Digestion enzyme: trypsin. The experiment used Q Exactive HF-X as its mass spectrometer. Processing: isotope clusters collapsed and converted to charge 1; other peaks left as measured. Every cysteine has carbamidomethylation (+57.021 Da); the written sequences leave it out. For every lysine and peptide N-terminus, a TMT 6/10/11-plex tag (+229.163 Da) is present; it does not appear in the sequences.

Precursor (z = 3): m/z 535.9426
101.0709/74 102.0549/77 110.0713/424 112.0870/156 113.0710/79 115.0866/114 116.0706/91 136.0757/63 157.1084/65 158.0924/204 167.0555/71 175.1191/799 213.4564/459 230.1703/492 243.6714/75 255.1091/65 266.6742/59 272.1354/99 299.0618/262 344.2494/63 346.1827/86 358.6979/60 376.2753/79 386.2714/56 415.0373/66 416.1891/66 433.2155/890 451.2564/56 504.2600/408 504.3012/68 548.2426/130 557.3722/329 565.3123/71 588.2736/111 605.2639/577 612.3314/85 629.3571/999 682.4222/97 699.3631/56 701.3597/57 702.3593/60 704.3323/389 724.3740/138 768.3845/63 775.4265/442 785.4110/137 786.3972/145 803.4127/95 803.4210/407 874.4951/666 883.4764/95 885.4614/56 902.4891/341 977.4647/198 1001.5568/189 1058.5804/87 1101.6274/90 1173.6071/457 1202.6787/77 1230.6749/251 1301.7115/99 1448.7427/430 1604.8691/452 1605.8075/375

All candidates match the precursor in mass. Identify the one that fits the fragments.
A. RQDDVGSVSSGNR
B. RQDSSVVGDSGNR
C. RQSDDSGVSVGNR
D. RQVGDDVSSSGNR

RQDSSVVGDSGNR, labeled B. For the b and y ions, the match counts are 7 for A, 15 for B, 4 for C and 5 for D.

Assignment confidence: firm
Interpreted peaks: 629.3571 is b3, 433.2155 is y4, 175.1191 is y1, 874.4951 is a6, 605.2639 is y6, 230.1703 is whole tag, 1173.6071 is b9, 775.4265 is a5, 803.4210 is b5, 704.3323 is y7, 1605.8075 is prec, 902.4891 is b6, 158.0924 is y1-17, 977.4647 is y10, 1001.5568 is b7, 112.0870 is Imm-R-17, 786.3972 is b5-17, 785.4110 is b5-18, 548.2426 is y5, 272.1354 is y2-17, 803.4127 is prec^2, 1058.5804 is b8, 346.1827 is y3, 612.3314 is b3-17, 101.0709 is Imm-Q, 416.1891 is y4-17, 157.1084 is y1-18, 358.6979 is b4^2, 386.2714 is b1, 885.4614 is b6-17, 699.3631 is b4-17